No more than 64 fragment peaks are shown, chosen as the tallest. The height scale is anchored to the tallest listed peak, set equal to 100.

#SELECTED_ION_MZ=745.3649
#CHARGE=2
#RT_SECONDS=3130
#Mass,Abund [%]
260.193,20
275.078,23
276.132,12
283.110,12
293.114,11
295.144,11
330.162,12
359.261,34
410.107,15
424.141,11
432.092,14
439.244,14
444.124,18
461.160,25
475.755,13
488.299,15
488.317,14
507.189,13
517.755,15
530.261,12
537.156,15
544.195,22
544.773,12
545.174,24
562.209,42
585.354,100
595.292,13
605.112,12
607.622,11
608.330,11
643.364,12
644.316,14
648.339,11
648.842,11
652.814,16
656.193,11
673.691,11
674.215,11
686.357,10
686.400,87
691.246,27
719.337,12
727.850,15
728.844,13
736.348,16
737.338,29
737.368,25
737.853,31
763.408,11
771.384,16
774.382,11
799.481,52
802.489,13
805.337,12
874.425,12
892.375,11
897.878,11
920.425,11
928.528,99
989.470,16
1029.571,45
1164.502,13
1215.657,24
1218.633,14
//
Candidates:
* C[Carbamidomethyl]NWTELTPEVLK [0.99]
Formula: C66H104N16O21S
Calculated monoisotopic mass: 1488.7283 Da
Intensity explained: 53%
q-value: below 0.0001
Precursor neutral mass: 1488.715 Da
Order taken from the database: C1-N2, L11-K12
Explained peaks: 585.354 y(5), 928.528 y(8), 686.400 y(6), 799.481 y(7), 1029.571 y(9), 562.209 b(4), 359.261 y(3), 691.246 b(5), 461.160 b(3), 1215.657 y(10), 545.174 b(4)-NH3, 275.078 b(2), 544.195 b(4)-H2O, 260.193 y(2), 444.124 b(3)-NH3, 736.348 parent-H2O++, 488.299 y(4), 674.215 b(5)-NH3, 608.330 y(10)++

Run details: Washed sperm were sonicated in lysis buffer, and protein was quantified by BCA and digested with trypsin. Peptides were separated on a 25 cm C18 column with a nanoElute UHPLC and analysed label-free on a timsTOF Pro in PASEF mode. Conditions of this sample: organism: Macaca fascicularis; material: sperm. The digesting enzyme was trypsin. What were the spectra measured on? timsTOF Pro.